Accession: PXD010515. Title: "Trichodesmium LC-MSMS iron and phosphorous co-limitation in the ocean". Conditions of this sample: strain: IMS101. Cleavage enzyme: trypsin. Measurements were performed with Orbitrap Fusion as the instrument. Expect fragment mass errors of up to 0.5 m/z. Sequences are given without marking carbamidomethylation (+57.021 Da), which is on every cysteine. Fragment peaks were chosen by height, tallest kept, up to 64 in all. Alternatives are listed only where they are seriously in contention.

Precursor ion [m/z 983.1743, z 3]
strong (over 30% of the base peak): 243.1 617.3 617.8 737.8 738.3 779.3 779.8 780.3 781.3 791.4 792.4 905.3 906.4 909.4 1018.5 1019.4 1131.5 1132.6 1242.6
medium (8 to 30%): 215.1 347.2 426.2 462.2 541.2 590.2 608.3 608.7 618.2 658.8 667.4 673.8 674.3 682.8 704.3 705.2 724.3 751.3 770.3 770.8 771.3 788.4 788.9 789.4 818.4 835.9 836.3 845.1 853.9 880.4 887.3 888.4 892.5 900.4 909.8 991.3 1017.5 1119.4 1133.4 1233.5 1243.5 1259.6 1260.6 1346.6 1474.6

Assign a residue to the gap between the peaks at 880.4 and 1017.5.
The residue mass of histidine (H) is 137.1, which matches the gap of 137.1.

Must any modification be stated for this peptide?
Negative.

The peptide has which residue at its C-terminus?
Residue: lysine (K).

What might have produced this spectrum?
IEISSHNVHTDLQTLQLINSNQDSLK - very high

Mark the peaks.
779.3: b14-H2O++ | 1018.5: y9 | 905.3: y8 | 617.3: b11++ | 243.1: b2 | 1019.4: y9 isotope | 1131.5: y10 | 791.4: y7 | 909.4: b16++ | 1132.6: y10 isotope | 738.3: b13++ | 1242.6: y11-NH3 | 704.3: y6 | 347.2: y3 | 462.2: y4 | 880.4: b8 | 673.8: b12++ | 788.9: b14++ | 888.4: y8-NH3 | 215.1: a2 | 835.9: b15-H2O++ or y22+++ | 1259.6: y11 | 1260.6: y11 isotope | 590.2: y5 | 1233.5: b11 | 1017.5: b9 | 667.4: b6 | 900.4: b16-NH3++ or b16-H2O++ | 887.3: y8-H2O | 1474.6: b13 | 845.1: b15++ | 1346.6: b12

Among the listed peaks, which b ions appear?
b2, b6, b8, b9, b11, b12, b13, b14, b15 and b16.

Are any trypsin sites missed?
No missed cleavages.

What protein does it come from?
O-methyltransferase, family 2 (Tery_3121, Q10ZS1), residues 5 to 30.